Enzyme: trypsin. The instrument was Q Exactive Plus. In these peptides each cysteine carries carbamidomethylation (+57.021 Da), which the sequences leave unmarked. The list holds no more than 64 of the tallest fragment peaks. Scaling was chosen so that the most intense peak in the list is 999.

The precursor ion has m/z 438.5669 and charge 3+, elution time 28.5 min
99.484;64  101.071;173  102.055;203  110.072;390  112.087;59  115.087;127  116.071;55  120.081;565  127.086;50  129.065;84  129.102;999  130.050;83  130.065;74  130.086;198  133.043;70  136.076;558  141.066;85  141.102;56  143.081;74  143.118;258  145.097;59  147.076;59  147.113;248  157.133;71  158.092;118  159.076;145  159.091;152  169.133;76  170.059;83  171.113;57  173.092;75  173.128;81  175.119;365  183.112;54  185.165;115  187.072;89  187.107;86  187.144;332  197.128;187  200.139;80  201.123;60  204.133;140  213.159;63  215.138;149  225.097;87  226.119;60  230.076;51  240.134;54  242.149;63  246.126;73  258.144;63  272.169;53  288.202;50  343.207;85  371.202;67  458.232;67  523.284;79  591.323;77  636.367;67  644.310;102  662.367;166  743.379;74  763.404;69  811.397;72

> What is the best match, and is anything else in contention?
LGETAVVWSHSK
Confidence in the match: almost certain

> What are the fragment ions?
m/z 102.055: imm(E)
m/z 110.072: imm(H)
m/z 129.102: y1-H2O
m/z 130.086: y1-NH3
m/z 143.118: a2
m/z 147.113: y1
m/z 159.091: imm(W)
m/z 171.113: b2
m/z 371.202: y3
m/z 458.232: y4
m/z 644.310: y5
m/z 743.379: y6

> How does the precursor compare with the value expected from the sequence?
The calculated m/z comes out at 438.5665, for an error of +1.0 ppm.

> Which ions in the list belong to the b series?
b2.

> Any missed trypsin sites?
No missed cleavages.